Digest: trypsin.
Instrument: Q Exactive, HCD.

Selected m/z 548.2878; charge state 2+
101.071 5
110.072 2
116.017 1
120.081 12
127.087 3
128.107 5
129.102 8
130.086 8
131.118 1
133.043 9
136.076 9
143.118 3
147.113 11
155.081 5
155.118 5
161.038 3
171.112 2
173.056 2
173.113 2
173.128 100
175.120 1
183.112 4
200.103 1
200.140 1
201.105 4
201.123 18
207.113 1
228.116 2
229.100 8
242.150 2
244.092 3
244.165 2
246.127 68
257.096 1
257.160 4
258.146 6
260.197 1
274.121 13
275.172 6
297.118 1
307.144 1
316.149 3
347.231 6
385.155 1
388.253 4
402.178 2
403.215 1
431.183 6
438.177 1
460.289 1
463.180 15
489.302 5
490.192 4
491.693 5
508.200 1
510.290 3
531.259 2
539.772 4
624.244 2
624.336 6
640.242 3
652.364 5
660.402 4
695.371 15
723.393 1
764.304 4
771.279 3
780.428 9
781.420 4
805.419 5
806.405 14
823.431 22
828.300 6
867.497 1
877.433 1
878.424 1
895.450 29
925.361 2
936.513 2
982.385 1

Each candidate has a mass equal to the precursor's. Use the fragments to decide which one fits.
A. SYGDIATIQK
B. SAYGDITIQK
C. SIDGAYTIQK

Answer: C, SIDGAYTIQK. b and y ions with a match: 4 for A, 4 for B and 10 for C.

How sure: near certain
Fragment ions:
ion	m/z
y1 +K	147.113
y2 +Q	275.172
y3 +I	388.253
y4 +T	489.302
y5 +Y	652.364
y6 +A	723.393
y7 +G	780.428
y8 +D	895.450
b2 +SI	201.123
b3 +D	316.149
y1-18	129.102
y1-17	130.086
y2-18	257.160
y2-17	258.146
y8-18	877.433
y8-17	878.424
b2-18	183.112
a2	173.128
precursor-17^2+	539.772
int. DG	173.056
int. IQ	242.150
int. DGA	244.092
Imm-Q	101.071
Imm-Y	136.076
Looks chimeric with: C(+57.02)IQANYSLK (2+), giving y2 260.197, b2 274.121, y3 347.231, b3 402.178, y4 510.290, y5 624.336, y6 695.371, y7 823.431, y8 936.513